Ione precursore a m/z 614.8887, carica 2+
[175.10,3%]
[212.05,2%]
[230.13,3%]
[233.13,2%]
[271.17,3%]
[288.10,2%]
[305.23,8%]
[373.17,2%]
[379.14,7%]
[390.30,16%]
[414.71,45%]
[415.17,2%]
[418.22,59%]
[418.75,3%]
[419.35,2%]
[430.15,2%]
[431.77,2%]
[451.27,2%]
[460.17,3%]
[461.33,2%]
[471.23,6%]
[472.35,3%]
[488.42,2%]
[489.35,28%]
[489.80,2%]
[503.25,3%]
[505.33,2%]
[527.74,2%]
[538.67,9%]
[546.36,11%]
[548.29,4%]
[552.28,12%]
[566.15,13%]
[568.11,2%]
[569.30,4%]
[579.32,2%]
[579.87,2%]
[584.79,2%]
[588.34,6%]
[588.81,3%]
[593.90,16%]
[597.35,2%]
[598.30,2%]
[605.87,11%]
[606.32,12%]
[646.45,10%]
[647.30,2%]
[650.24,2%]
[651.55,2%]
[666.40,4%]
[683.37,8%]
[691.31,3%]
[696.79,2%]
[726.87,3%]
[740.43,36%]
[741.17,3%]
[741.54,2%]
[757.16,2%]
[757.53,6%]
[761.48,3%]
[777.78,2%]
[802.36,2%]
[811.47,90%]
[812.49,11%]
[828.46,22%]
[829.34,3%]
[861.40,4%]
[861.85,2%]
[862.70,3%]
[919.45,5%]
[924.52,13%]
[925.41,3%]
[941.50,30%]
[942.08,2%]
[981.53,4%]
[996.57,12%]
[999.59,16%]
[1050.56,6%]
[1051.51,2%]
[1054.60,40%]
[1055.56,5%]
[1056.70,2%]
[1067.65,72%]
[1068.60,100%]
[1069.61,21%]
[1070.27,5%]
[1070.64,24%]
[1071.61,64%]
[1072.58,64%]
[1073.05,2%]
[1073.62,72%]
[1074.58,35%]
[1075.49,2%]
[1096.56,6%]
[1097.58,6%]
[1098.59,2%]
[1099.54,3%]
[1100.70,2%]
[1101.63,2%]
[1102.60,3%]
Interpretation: (tmtpro)-LAGPNALLR (very strong)
Formula: C49[13C]7H98N14[15N]2O14
Theoretical neutral mass: 1227.7624 Da
Precursor error: +0.4 ppm
Explained intensity: 35%
Bond coverage: 7 of 8
Observed mass: 1227.763 Da
Residues the ladder does not order: P4-N5
Fragment matches: 175.10 y1 | 271.17 y2-17 | 390.30 a1 | 418.22 b1 | 471.23 b2-18 | 489.35 b2 | 546.36 b3 | 569.30 y5-17 | 605.87 prec-18(2+) | 666.40 y6-17 | 683.37 y6 | 740.43 y7 | 757.53 b5 | 811.47 y8 | 812.49 y8 iso1 | 828.46 b6 | 829.34 b6 iso1 | 924.52 b7-17 | 925.41 b7-17 iso1 | 941.50 b7 | 1054.60 b8 | 1055.56 b8 iso1

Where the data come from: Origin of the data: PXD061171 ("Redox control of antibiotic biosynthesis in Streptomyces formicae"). The specimen is from Streptomyces formicae. The sample: material: whole-cell biomass; medium: SFM agar; time: 5 days growth. The peptides come from proteins digested with trypsin. Spectra were recorded on Orbitrap Eclipse using CID fragmentation. Fragment masses are of low resolution, good to about 0.5 m/z.